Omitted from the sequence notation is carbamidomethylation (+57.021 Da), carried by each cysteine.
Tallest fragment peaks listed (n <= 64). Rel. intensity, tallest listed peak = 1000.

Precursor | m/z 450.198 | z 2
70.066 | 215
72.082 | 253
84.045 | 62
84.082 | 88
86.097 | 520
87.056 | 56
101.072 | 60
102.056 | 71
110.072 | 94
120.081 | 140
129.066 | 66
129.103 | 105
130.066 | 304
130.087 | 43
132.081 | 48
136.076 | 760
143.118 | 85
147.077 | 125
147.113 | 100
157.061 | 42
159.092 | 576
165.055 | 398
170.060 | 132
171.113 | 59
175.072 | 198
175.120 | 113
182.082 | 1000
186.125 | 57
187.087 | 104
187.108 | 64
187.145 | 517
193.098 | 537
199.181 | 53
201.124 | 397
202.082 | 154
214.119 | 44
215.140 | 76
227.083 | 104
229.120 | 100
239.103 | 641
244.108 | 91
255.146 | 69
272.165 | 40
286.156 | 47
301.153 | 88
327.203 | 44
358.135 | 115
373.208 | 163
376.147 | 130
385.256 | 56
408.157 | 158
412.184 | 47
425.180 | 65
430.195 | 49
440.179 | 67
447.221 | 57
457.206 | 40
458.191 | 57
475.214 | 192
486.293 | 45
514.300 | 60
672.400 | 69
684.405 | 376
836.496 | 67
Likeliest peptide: SSSNVWGY
ID confidence: confident
Modifications: none | Molecular formula: C40H54N10O14 | Explained intensity: 41% | Bond coverage: 5 of 7 | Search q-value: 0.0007 | Protein's organism: Sordaria macrospora | Observed mass: 898.381 Da | Order not fixed by the main ion series: S3-N4
Ion assignments:
72.082 imm(V)
87.056 imm(N)
136.076 imm(Y)
147.077 a2
157.061 b2-H2O
159.092 imm(W)
175.072 b2
182.082 y1
239.103 y2
301.153 internal SNV
358.135 b4-H2O
376.147 b4
425.180 y3
447.221 a5
457.206 b5-H2O
458.191 b5-NH3
475.214 b5

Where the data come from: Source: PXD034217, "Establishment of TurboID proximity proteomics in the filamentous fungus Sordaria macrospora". Material from Sordaria macrospora was analysed. Recorded for this sample: material: mycelium; medium: Sordaria Westergaard's medium with 50 nM biotin and 40 mg/L arginine; time: 4 days growth; treatment: biotin boost 10 µM, 30 min; extract: biotin affinity purification (Strep-Tactin). Digestion was done with trypsin. Mass spectrometer used: Q Exactive HF. Note that fragments of known charge are reported as if singly charged.